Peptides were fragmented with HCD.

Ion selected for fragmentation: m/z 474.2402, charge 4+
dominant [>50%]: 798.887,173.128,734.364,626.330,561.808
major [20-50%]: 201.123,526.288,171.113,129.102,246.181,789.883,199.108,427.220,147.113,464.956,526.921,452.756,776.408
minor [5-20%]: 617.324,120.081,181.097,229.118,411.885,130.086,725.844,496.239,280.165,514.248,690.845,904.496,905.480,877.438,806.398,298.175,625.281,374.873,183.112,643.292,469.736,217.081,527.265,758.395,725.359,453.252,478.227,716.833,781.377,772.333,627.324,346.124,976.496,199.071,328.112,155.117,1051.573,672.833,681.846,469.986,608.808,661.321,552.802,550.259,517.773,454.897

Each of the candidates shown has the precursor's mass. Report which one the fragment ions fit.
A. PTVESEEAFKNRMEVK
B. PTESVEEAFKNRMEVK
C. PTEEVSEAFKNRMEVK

A; PTVESEEAFKNRMEVK. Matched ions (b and y): 20 for A, 16 for B and 14 for C.

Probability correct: 99%
Peak identities:
798.887	y13++
173.128	internal TV-CO
734.364	y12++
626.330	y10++
561.808	y9++
201.123	internal TV
526.288	y8++
171.113	a2
129.102	y1-H2O
246.181	y2
789.883	y13-H2O++
199.108	b2
427.220	b4
147.113	y1
452.756	y7++
776.408	y6
617.324	y10-H2O++
120.081	F immonium
181.097	b2-H2O
229.118	internal VE
130.086	y1-NH3
496.239	b5-H2O
280.165	b3-H2O
514.248	b5
690.845	y11++
904.496	y7
298.175	b3
625.281	b6-H2O
374.873	y9+++
183.112	internal TV-H2O
643.292	b6
469.736	p-H2O++++
217.081	internal ES
758.395	y6-H2O
725.359	y12-H2O++
772.333	b7
346.124	internal ESE
199.071	internal ES-H2O
328.112	internal ESE-H2O
1051.573	y8
681.846	y11-H2O++
469.986	p-NH3++++
552.802	y9-H2O++
550.259	b14+++
517.773	y8-NH3++